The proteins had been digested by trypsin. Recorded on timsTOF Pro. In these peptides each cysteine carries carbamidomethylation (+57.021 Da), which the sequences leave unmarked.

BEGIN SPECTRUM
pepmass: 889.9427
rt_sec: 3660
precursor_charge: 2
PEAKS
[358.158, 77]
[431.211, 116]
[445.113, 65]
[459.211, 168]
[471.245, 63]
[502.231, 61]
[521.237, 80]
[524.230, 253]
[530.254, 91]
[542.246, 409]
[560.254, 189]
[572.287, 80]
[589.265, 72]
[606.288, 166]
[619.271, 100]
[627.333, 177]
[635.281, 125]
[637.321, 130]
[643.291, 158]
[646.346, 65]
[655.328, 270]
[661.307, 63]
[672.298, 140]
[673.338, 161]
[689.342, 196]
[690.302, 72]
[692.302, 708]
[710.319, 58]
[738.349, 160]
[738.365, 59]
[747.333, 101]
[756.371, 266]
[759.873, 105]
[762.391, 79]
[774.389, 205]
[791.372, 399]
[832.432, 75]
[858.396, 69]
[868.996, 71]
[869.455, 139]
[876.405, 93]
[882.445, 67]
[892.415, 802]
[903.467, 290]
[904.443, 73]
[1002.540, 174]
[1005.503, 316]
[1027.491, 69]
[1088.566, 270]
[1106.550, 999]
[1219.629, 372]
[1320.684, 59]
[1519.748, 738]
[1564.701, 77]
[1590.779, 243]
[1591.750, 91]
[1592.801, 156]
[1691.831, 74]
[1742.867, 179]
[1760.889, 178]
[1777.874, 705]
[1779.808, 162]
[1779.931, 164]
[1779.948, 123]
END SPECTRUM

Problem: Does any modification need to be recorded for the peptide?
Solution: Negative.

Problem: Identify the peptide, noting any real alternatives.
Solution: LEDTTITLTVGNDGAMK
Confidence: 0.99

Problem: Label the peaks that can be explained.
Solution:
ion	m/z
b3	358.158
a4	431.211
b4	459.211
y5	521.237
b5-H2O	542.246
b5	560.254
y6	635.281
b6-H2O	655.328
b6	673.338
y7	692.302
b7-H2O	756.371
y15-H2O^2	759.873
b7	774.389
y8	791.372
b8-H2O	869.455
y9	892.415
y10	1005.503
y11	1106.550
y12	1219.629
y13	1320.684
Another precursor seems to contribute: STAPDFASVAAACNVAVK (2+), giving b6 619.271, y8 832.432, b9 876.405, y9 903.467, y10 1002.540, y15 1519.748, y17 1691.831